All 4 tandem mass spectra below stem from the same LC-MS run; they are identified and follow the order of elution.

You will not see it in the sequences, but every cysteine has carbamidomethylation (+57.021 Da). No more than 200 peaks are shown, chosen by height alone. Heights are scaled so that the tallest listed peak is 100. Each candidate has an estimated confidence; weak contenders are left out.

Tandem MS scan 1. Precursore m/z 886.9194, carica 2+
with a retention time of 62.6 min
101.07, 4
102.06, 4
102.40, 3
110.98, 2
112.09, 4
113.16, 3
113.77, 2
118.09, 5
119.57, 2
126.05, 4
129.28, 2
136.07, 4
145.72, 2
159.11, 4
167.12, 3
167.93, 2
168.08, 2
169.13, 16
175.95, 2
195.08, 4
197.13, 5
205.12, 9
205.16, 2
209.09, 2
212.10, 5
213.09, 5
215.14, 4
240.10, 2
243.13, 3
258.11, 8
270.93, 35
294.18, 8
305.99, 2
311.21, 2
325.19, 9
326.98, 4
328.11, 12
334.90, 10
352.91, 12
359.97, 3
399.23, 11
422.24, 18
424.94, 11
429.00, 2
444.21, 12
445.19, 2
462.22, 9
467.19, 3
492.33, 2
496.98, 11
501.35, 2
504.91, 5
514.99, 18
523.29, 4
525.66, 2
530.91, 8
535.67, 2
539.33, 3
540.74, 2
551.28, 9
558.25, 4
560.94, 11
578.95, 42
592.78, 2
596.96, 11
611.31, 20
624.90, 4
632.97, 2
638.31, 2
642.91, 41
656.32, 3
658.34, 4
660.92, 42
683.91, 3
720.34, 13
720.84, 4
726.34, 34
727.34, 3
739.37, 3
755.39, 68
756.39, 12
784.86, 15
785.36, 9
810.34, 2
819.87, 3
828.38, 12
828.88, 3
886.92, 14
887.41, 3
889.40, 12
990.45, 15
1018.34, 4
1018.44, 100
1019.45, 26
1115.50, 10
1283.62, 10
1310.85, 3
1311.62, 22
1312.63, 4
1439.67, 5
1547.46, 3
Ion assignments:
118.09 → y1
205.12 → y2
462.22 → y4
658.34 → y6
755.39 → y7
243.13 → b2
399.23 → b3
611.31 → b5
726.34 → b6
889.40 → b7
1018.44 → b8
1115.50 → b9
558.25 → b9 2+
1311.62 → b11
656.32 → b11 2+
1439.67 → b12
720.34 → b12 2+
784.86 → b13 2+
828.38 → b14 2+
444.21 → y4-H2O
445.19 → y4-NH3
819.87 → b14-NH3 2+
215.14 → a2
990.45 → a8
1283.62 → a11
886.92 → prec 2+
169.13 → internal PV-CO
197.13 → internal PV
213.09 → internal PD
240.10 → internal QE-H2O
258.11 → internal QE
294.18 → internal PPV
325.19 → internal PVQ
328.11 → internal PDD
422.24 → internal PPVQ
551.28 → internal PPVQE
638.31 → internal PPVQES
101.07 → immonium Q
102.06 → immonium E
112.09 → immonium R-NH3
136.07 → immonium Y
720.84 → b12 2+ isotope
727.34 → b6 isotope
756.39 → y7 isotope
785.36 → b13 2+ isotope
828.88 → b14 2+ isotope
887.41 → prec 2+ isotope
1019.45 → b8 isotope
1312.63 → b11 isotope
Ranked matches:
1. IERPDDYEPPVQESV (confidence 0.99)

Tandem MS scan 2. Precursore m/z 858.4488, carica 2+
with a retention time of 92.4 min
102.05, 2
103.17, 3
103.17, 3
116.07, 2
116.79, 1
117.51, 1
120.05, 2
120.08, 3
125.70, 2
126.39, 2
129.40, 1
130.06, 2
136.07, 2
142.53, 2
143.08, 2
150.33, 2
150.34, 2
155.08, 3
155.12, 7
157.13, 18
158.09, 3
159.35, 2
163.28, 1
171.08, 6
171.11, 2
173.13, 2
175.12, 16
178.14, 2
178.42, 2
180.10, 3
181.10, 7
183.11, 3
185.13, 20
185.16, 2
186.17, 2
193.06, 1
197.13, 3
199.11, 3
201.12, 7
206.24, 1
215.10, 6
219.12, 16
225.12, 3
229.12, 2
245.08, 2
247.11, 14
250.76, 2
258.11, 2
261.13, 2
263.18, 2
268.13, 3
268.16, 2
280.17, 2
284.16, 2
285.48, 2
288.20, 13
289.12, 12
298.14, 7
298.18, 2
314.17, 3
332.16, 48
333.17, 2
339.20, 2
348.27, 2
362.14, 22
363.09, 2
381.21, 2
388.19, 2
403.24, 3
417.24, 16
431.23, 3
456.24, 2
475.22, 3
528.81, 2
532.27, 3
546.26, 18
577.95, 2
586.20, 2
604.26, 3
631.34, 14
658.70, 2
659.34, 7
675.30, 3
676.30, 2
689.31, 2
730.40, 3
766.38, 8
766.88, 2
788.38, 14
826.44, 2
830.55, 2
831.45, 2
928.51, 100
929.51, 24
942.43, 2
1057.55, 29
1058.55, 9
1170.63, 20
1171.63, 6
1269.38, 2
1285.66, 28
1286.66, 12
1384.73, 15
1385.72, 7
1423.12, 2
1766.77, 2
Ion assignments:
175.12 → y1
288.20 → y2
417.24 → y3
532.27 → y4
631.34 → y5
730.40 → y6
831.45 → y7
928.51 → y8
1057.55 → y9
1170.63 → y10
1285.66 → y11
1384.73 → y12
766.38 → y13 2+
185.13 → b2
332.16 → b3
431.23 → b4
546.26 → b5
659.34 → b6
788.38 → b7
158.09 → y1-NH3
268.16 → b3-CH4SO
157.13 → a2
403.24 → a4
171.11 → internal PT-CO
173.13 → internal TV-CO
181.10 → internal PT-H2O
183.11 → internal TV-H2O
199.11 → internal PT
201.12 → internal TV
215.10 → internal VD
219.12 → internal M[Oxidation]V-CO
229.12 → internal DL
245.08 → internal DE
247.11 → internal M[Oxidation]V
261.13 → internal IM[Oxidation]
280.17 → internal PTV-H2O
298.18 → internal PTV
314.17 → internal VVD
362.14 → internal M[Oxidation]VD
475.22 → internal IM[Oxidation]VD
102.05 → immonium E
333.17 → b3 isotope
766.88 → y13 2+ isotope
929.51 → y8 isotope
1058.55 → y9 isotope
1171.63 → y10 isotope
1286.66 → y11 isotope
1385.72 → y12 isotope
Ranked matches:
1. AIM[Oxidation]VDLEPTVVDEIR (confidence 0.99)

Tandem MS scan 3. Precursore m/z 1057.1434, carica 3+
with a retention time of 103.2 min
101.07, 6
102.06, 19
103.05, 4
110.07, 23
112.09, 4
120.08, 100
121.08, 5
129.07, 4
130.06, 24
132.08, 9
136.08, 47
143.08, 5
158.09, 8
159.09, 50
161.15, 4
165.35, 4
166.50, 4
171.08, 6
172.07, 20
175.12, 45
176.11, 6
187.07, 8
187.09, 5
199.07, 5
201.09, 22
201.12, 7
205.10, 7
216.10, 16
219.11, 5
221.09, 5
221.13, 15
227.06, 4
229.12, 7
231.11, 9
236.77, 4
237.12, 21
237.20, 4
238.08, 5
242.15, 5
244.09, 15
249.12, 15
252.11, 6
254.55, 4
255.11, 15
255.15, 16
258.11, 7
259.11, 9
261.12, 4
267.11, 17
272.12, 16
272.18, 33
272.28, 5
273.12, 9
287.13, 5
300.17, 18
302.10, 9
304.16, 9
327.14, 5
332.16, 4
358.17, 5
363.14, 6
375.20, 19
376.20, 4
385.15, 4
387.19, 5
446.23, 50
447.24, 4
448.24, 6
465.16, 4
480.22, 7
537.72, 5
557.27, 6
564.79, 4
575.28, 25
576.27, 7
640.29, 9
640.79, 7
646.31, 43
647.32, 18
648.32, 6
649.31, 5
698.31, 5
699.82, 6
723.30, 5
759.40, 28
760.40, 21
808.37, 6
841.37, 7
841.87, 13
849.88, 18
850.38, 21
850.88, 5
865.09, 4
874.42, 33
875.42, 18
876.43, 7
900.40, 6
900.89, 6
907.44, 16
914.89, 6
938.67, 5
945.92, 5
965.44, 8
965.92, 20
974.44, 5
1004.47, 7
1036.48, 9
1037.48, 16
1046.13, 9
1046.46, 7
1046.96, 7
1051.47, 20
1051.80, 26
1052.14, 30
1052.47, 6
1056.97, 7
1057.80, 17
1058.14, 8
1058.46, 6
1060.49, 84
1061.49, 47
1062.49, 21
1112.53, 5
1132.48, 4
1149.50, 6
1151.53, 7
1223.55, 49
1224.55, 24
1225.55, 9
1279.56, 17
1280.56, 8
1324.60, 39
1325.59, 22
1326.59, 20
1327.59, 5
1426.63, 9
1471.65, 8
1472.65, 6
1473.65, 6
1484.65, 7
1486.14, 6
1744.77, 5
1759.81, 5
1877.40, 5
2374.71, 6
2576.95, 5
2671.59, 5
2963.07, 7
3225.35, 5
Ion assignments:
175.12 → y1
304.16 → y2
375.20 → y3
446.23 → y4
575.28 → y5
646.31 → y6
759.40 → y7
874.42 → y8
1060.49 → y10
1223.55 → y11
1324.60 → y12
945.92 → y17 2+
300.17 → b2
557.27 → b4
808.37 → b6
907.44 → b7
1036.48 → b8
1279.56 → b10
640.29 → b10 2+
1426.63 → b11
849.88 → b14 2+
158.09 → y1-NH3
287.13 → y2-NH3
358.17 → y3-NH3
914.89 → b15-NH3 2+
272.18 → a2
1051.47 → prec-NH3 3+
143.08 → internal AA
172.07 → internal GN
187.07 → internal GE
201.09 → internal AE
201.12 → internal VE-CO
205.10 → internal FG
216.10 → internal NT
221.09 → internal YG
221.13 → internal TF-CO
229.12 → internal VE
231.11 → internal TF-H2O
242.15 → internal LQ
244.09 → internal EN
249.12 → internal TF
252.11 → internal HN
255.11 → internal GNT-H2O
258.11 → internal QE
267.11 → internal EH
272.12 → internal AEA
273.12 → internal GNT
302.10 → internal GED
465.16 → internal YGED
480.22 → internal EHNV
101.07 → immonium Q
102.06 → immonium E
110.07 → immonium H
112.09 → immonium R-NH3
120.08 → immonium F
136.08 → immonium Y
159.09 → immonium W
121.08 → immonium F isotope
376.20 → y3 isotope
447.24 → y4 isotope
576.27 → y5 isotope
640.79 → b10 2+ isotope
647.32 → y6 isotope
648.32 → y6 2nd isotope
760.40 → y7 isotope
850.38 → b14 2+ isotope
850.88 → b14 2+ 2nd isotope
875.42 → y8 isotope
876.43 → y8 2nd isotope
1051.80 → prec-NH3 3+ isotope
1052.14 → prec-NH3 3+ 2nd isotope
1052.47 → prec-NH3 3+ 3rd isotope
1061.49 → y10 isotope
1062.49 → y10 2nd isotope
1224.55 → y11 isotope
1225.55 → y11 2nd isotope
1280.56 → b10 isotope
Ranked matches:
1. WLQEHNVENEFGNTFTYGEDIAEAAER (confidence 0.99)

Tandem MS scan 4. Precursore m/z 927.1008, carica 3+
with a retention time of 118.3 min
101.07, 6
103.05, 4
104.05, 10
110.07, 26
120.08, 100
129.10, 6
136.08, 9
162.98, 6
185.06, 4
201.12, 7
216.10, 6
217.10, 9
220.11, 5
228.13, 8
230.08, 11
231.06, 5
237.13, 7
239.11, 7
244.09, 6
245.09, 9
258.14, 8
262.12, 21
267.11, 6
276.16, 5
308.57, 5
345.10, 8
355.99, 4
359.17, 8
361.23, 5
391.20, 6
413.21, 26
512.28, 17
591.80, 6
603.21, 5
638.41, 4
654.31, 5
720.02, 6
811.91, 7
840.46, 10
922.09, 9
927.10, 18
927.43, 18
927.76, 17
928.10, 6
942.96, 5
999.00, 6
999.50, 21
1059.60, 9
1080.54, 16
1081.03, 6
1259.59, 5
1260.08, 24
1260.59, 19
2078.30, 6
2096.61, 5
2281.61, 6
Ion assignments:
276.16 → y2
413.21 → y3
512.28 → y4
840.46 → y7
591.80 → y11 2+
999.00 → y18 2+
1080.54 → y19 2+
1259.59 → y22 2+
262.12 → b2
129.10 → y1-H2O
258.14 → y2-H2O
245.09 → b2-NH3
603.21 → b5-NH3
927.10 → prec 3+
216.10 → internal TN
228.13 → internal LN
230.08 → internal ND
231.06 → internal DD
237.13 → internal VH
239.11 → internal HE-CO
244.09 → internal DQ
267.11 → internal HE
345.10 → internal NDD
359.17 → internal LNM
391.20 → internal YLN
101.07 → immonium Q
104.05 → immonium M
110.07 → immonium H
120.08 → immonium F
136.08 → immonium Y
927.43 → prec 3+ isotope
927.76 → prec 3+ 2nd isotope
928.10 → prec 3+ 3rd isotope
Ranked matches:
1. FNDDQYLNMILDDGGDLTNIVHEK (confidence 0.90)

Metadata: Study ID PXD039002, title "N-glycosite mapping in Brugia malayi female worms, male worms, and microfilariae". Sample origin: Brugia malayi. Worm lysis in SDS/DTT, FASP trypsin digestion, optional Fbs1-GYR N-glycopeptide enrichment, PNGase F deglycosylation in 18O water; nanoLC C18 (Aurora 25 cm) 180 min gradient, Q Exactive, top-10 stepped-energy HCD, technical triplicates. Recorded for this sample: material: whole worms; time: adult female; treatment: PNGase F deglycosylation in 18O water; extract: total tryptic peptides (no enrichment). Protease: trypsin. Instrument and fragmentation method: Q Exactive, HCD.